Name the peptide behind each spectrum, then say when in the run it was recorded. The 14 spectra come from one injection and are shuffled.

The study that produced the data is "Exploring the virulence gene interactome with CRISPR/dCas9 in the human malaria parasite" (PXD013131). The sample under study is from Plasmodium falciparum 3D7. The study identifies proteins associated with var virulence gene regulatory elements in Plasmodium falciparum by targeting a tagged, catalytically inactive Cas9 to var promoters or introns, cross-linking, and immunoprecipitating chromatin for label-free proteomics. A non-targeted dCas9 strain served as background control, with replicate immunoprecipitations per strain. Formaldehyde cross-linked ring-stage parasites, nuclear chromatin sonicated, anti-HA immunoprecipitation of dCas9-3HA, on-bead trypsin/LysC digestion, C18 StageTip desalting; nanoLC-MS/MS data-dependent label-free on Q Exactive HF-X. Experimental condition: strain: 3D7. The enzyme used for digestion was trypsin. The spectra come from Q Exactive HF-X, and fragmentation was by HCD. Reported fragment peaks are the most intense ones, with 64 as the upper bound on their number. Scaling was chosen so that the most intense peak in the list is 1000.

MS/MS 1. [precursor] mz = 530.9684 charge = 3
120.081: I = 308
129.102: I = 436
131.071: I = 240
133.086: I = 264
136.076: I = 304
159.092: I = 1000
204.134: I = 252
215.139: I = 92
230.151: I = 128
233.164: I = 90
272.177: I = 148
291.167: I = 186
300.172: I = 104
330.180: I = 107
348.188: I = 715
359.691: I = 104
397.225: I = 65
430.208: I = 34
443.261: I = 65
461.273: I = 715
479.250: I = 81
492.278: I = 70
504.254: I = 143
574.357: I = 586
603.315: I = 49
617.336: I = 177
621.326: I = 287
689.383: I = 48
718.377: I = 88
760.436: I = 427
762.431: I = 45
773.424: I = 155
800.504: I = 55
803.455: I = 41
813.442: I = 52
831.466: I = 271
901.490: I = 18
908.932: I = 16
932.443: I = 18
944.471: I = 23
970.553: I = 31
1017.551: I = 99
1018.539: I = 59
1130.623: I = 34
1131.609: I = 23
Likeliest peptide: TKVYEPLWLIGSGK - almost certain
Identified fragments:
204.13 y2
291.17 y3
348.19 y4
461.27 y5
574.36 y6
760.44 y7
230.15 b2
492.28 b4
621.33 b5
718.38 b6
359.69 b6++
831.47 b7
1017.55 b8
1130.62 b9
129.10 y1-H2O
330.18 y4-H2O
443.26 y5-H2O
603.32 b5-H2O
813.44 b7-H2O
272.18 int. LW-CO
300.17 int. LW
397.23 int. PLW
136.08 Y immonium
159.09 W immonium
RT: 64.2 min

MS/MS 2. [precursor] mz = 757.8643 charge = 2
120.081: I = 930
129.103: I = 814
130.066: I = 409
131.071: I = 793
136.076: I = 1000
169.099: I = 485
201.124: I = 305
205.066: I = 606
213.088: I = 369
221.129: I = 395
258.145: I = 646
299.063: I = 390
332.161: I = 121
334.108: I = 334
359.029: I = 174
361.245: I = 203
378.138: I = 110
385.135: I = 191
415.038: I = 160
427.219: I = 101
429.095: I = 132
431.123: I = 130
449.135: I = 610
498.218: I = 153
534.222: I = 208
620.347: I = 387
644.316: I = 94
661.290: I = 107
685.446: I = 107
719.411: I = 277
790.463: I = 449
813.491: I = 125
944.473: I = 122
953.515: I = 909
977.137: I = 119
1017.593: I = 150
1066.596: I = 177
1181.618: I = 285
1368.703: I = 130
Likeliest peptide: M(ox)GEDIYAVMQTLK - almost certain
Identified fragments:
361.25 y3
620.35 y5
719.41 y6
790.46 y7
953.52 y8
1066.60 y9
1181.62 y10
205.07 b2
334.11 b3
449.14 b4
129.10 y1-H2O
385.14 b4-CH4SO
431.12 b4-H2O
498.22 b5-CH4SO
136.08 Y immonium
RT: 75.4 min

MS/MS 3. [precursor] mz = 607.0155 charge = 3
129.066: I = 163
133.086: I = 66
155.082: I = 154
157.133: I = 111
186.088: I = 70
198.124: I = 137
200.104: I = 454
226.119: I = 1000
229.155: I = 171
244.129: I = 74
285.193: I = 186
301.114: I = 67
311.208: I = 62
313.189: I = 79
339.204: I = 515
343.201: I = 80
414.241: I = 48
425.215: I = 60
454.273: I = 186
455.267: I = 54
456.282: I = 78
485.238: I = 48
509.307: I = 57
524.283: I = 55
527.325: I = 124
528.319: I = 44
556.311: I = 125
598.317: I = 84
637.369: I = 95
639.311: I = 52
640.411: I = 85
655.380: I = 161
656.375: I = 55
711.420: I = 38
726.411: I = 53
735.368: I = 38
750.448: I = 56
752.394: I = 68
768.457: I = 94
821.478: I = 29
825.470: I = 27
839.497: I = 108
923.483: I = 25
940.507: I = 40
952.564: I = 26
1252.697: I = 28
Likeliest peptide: GAAITAAVIALNADIPQLP - almost certain
Identified fragments:
229.16 y2
454.27 y4
129.07 b2
200.10 b3
313.19 b4
414.24 b5
556.31 b7
655.38 b8
768.46 b9
839.50 b10
1252.70 b14
339.20 y3-H2O
637.37 b8-H2O
750.45 b9-H2O
821.48 b10-H2O
285.19 a4
528.32 a7
226.12 int. TAA-H2O
244.13 int. TAA
301.11 int. NAD
343.20 int. TAAV
RT: 106.0 min

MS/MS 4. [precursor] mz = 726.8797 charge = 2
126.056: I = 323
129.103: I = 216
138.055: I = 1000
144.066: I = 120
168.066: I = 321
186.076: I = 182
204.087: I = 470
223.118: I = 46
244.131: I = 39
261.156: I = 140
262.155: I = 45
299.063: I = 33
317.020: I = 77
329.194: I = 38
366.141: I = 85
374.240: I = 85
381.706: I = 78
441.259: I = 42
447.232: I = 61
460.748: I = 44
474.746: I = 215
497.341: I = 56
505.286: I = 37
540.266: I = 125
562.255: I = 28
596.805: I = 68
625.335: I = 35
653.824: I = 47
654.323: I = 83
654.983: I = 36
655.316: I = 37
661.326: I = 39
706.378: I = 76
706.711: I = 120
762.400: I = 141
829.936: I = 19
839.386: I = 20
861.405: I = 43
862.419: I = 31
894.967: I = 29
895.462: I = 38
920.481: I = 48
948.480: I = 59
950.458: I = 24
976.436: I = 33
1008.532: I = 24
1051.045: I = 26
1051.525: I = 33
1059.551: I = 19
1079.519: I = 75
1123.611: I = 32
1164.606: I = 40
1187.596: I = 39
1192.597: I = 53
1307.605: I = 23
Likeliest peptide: RVNAPSHWMLNK - almost certain
Identified fragments:
261.16 y2
374.24 y3
505.29 y4
441.26 b4
625.34 b6
762.40 b7
381.71 b7++
948.48 b8
474.75 b8++
1079.52 b9
540.27 b9++
1192.60 b10
596.81 b10++
653.82 b11++
129.10 y1-H2O
244.13 y2-NH3
920.48 a8
1051.53 a9
1164.61 a10
RT: 30.9 min

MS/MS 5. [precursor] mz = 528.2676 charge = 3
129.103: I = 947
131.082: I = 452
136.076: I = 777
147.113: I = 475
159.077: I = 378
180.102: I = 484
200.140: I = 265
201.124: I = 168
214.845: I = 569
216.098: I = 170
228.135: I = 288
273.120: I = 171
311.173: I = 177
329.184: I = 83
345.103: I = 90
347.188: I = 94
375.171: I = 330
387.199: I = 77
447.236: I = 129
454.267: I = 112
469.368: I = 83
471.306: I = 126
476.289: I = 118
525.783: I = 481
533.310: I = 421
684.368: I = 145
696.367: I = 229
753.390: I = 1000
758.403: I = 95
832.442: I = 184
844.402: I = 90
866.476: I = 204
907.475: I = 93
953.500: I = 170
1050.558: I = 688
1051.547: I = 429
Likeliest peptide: GTNLM(ox)PSIGYGSNKK - almost certain
Identified fragments:
147.11 y1
476.29 y4
533.31 y5
696.37 y6
753.39 y7
866.48 y8
953.50 y9
1050.56 y10
525.78 y10++
159.08 b2
273.12 b3
129.10 y1-H2O
131.08 a2
200.14 int. NL-CO
201.12 int. SI
216.10 int. TN
228.14 int. NL
311.17 int. TNL-H2O
329.18 int. TNL
375.17 int. NLM(ox)
387.20 int. GSNK
136.08 Y immonium
RT: 31.4 min

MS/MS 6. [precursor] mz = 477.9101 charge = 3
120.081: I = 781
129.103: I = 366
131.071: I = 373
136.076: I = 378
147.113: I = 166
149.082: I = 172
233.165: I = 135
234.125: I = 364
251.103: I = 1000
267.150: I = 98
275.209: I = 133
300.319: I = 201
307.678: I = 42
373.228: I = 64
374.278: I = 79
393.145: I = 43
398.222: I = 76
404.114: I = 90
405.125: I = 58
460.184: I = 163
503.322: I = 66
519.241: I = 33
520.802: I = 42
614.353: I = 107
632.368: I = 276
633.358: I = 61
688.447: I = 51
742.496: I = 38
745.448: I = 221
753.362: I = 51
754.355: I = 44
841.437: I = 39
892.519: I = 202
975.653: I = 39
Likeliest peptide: DYNFFIEEVKK - almost certain
Identified fragments:
147.11 y1
275.21 y2
374.28 y3
503.32 y4
632.37 y5
745.45 y6
373.23 y6++
892.52 y7
393.15 b3
129.10 y1-H2O
614.35 y5-H2O
307.68 y5-H2O++
251.10 a2
120.08 F immonium
136.08 Y immonium
RT: 63.8 min

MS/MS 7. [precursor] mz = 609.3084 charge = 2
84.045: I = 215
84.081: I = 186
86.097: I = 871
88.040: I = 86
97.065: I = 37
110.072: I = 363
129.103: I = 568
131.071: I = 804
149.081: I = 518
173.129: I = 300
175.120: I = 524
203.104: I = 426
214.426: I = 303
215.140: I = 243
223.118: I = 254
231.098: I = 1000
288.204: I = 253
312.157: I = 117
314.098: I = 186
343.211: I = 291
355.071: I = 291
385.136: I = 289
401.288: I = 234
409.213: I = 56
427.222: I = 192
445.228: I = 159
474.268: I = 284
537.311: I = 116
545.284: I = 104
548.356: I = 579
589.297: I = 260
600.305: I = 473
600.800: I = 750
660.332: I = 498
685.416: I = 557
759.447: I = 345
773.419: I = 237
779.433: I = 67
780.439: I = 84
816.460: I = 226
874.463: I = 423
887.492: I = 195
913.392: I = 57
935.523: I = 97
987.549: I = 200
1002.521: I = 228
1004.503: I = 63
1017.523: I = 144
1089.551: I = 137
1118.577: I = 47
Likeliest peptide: QSDAMHFLLR - almost certain
Identified fragments:
175.12 y1
288.20 y2
401.29 y3
548.36 y4
685.42 y5
343.21 y5++
816.46 y6
887.49 y7
1002.52 y8
1089.55 y9
545.28 y9++
314.10 b3-NH3
385.14 b4-NH3
913.39 b8-NH3
600.31 prec-H2O++
600.80 prec-NH3++
84.05 Q-NH3 immonium
86.10 L/I immonium
88.04 D immonium
110.07 H immonium
RT: 51.8 min

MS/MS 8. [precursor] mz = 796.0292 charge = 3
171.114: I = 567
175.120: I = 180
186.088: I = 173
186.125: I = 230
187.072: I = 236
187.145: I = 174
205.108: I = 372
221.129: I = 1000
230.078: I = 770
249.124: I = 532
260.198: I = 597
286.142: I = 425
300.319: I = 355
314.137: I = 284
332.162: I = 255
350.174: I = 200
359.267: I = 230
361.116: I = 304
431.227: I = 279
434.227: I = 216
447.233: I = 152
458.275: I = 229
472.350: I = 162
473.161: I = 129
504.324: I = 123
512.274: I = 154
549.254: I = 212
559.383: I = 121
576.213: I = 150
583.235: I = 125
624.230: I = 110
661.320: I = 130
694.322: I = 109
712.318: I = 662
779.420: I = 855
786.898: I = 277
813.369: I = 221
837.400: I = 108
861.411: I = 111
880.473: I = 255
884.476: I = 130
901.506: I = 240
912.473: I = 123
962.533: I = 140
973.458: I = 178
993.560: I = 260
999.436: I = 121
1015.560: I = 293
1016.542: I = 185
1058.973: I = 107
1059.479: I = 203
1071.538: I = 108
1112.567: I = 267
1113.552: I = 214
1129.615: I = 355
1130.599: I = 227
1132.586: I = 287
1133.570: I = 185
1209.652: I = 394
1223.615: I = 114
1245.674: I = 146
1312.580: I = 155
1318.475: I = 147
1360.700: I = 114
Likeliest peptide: NDMTNFQDYQNNNNNSLVLK - almost certain
Identified fragments:
260.20 y2
359.27 y3
472.35 y4
559.38 y5
901.51 y8
1015.56 y9
1129.62 y10
230.08 b2
361.12 b3
576.21 b5
884.48 y8-NH3
1112.57 y10-NH3
RT: 63.9 min

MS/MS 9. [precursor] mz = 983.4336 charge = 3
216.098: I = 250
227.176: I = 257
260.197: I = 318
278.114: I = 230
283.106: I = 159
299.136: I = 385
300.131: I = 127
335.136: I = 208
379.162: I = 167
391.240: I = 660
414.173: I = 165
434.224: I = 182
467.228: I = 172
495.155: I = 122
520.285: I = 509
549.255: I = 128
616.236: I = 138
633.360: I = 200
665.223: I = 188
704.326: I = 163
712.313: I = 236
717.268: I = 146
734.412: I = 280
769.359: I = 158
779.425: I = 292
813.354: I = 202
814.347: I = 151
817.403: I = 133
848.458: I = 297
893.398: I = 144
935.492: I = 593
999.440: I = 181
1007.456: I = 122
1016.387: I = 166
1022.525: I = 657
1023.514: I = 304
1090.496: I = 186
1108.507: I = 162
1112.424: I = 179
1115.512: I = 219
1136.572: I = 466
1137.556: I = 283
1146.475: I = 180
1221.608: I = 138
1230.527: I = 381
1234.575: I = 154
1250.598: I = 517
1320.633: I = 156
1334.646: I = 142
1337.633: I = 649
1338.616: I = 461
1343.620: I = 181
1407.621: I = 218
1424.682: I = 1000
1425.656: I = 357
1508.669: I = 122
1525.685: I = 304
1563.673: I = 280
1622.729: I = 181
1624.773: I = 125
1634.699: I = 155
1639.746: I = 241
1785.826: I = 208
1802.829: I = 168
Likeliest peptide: GNQNDSTNDSIYNTSSNNSSNTLEMLK - almost certain
Identified fragments:
260.20 y2
391.24 y3
520.29 y4
633.36 y5
734.41 y6
848.46 y7
935.49 y8
1022.53 y9
1136.57 y10
1250.60 y11
1337.63 y12
1424.68 y13
1639.75 y15
1802.83 y16
300.13 b3
414.17 b4
616.24 b6
717.27 b7
1146.48 b11
1320.63 y12-NH3
1407.62 y13-NH3
704.33 y13-NH3++
1508.67 y14-NH3
1622.73 y15-NH3
1785.83 y16-NH3
893.40 y16-NH3++
283.11 b3-NH3
216.10 int. TN
278.11 int. YN
379.16 int. YNT
RT: 60.5 min

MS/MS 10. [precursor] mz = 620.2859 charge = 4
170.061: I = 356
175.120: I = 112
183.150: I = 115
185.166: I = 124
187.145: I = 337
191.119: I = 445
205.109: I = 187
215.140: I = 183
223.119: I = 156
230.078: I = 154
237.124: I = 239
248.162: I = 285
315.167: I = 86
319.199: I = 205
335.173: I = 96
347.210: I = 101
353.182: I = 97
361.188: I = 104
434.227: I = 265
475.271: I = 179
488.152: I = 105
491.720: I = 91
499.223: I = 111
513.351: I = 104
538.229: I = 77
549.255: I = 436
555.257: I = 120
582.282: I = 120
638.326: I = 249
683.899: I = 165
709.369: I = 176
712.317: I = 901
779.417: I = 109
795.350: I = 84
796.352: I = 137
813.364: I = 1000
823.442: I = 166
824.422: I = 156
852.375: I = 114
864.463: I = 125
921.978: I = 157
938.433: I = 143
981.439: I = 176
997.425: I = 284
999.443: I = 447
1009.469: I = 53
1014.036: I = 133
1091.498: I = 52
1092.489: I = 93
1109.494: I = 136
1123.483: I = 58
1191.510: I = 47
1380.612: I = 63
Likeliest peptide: AFKQYANDNGVDGVWTYDDATK - almost certain
Identified fragments:
248.16 y2
319.20 y3
434.23 y4
549.26 y5
712.32 y6
813.36 y7
999.44 y8
347.21 b3
475.27 b4
638.33 b5
709.37 b6
938.43 b8
1109.49 b10
555.26 b10++
1380.61 b13
795.35 y7-H2O
796.35 y7-NH3
981.44 y8-H2O
491.72 y8-NH3++
1091.50 b10-H2O
1092.49 b10-NH3
191.12 a2
230.08 int. ND
RT: 56.4 min

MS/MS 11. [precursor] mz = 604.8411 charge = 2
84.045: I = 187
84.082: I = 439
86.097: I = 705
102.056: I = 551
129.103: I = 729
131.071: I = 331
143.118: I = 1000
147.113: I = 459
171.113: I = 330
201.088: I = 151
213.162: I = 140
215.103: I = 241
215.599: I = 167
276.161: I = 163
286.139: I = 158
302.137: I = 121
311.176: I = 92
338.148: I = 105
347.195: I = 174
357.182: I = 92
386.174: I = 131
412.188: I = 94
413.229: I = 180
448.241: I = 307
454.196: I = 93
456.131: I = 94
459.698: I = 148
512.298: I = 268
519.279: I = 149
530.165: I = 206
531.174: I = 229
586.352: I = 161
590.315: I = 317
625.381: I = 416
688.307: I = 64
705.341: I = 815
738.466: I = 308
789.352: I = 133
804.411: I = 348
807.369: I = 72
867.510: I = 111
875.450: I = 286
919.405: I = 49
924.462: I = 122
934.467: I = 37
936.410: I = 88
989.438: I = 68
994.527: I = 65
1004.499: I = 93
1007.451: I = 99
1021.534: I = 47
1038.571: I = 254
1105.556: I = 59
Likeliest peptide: GIGNEIIVHTR - almost certain
Identified fragments:
413.23 y3
512.30 y4
625.38 y5
738.47 y6
867.51 y7
1038.57 y9
171.11 b2
454.20 b5-NH3
143.12 a2
357.18 int. NEI
84.05 E-H2O immonium
86.10 L/I immonium
102.06 E immonium
RT: 36.8 min

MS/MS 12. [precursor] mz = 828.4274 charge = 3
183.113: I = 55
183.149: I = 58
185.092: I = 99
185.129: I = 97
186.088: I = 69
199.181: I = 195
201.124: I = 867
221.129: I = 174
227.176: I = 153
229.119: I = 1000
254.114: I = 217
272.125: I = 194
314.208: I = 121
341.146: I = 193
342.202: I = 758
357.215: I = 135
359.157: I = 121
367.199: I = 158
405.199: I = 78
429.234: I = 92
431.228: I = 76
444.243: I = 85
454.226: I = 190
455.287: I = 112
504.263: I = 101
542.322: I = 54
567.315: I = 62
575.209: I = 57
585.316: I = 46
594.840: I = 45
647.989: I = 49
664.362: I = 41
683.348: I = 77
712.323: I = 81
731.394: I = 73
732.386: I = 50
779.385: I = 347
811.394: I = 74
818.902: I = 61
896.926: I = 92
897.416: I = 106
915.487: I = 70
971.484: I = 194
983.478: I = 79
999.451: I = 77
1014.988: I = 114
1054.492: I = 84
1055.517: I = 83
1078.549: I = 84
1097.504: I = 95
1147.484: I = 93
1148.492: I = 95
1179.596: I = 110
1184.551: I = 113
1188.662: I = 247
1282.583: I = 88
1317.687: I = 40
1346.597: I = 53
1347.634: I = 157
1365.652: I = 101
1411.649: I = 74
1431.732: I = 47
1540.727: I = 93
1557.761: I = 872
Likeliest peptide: DILLSPSSIPIYSNHDNIVEEK - almost certain
Identified fragments:
405.20 y3
504.26 y4
731.39 y6
983.48 y8
1097.50 y9
1184.55 y10
1347.63 y11
1557.76 y13
779.39 y13++
971.48 y17++
1014.99 y18++
229.12 b2
342.20 b3
455.29 b4
542.32 b5
1540.73 y13-NH3
201.12 a2
314.21 a3
185.09 int. SP
199.18 int. IL-CO
227.18 int. IL
254.11 int. SPS-H2O
272.13 int. SPS
359.16 int. SPSS
RT: 77.7 min

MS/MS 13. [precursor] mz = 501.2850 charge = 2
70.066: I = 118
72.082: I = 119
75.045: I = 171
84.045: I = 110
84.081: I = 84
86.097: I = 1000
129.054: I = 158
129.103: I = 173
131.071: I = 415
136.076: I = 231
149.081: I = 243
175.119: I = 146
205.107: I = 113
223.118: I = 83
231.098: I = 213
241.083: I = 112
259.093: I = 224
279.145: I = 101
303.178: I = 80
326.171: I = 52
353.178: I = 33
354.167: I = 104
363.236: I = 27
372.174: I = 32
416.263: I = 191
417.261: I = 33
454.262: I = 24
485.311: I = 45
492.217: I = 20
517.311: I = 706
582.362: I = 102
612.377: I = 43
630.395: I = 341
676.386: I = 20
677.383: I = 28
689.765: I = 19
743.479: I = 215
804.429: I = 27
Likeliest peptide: EELLTLQR - almost certain
Identified fragments:
175.12 y1
303.18 y2
416.26 y3
517.31 y4
630.40 y5
743.48 y6
259.09 b2
372.17 b3
363.24 y6-H2O++
241.08 b2-H2O
354.17 b3-H2O
231.10 a2
84.05 E-H2O immonium
86.10 L/I immonium
RT: 49.0 min

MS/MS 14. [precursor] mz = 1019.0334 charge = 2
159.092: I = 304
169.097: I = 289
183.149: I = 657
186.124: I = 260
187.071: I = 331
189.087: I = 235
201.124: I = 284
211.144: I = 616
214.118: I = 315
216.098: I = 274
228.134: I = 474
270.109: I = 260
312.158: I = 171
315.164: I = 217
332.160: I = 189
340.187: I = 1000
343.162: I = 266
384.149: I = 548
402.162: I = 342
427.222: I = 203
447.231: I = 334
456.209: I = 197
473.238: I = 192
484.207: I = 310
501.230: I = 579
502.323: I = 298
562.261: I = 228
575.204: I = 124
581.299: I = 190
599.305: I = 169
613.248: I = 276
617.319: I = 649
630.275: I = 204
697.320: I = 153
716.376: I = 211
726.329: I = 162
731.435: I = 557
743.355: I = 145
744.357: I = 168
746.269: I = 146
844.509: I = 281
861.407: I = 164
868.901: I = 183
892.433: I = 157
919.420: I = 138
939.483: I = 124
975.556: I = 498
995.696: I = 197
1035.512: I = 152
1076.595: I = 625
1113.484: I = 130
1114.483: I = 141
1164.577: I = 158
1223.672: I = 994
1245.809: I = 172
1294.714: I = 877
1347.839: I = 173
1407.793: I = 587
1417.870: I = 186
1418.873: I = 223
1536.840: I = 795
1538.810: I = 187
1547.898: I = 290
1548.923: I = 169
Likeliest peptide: DATNVELAFTMITQELIK - almost certain
Identified fragments:
502.32 y4
731.44 y6
844.51 y7
975.56 y8
1076.60 y9
1223.67 y10
1294.71 y11
1407.79 y12
1536.84 y13
187.07 b2
402.16 b4
501.23 b5
630.28 b6
743.36 b7
270.11 b3-H2O
384.15 b4-H2O
484.21 b5-NH3
613.25 b6-NH3
726.33 b7-NH3
473.24 a5
186.12 int. NV-CO
214.12 int. NV
216.10 int. TN
315.16 int. TNV
343.16 int. NVE
447.23 int. TMIT
RT: 106.2 min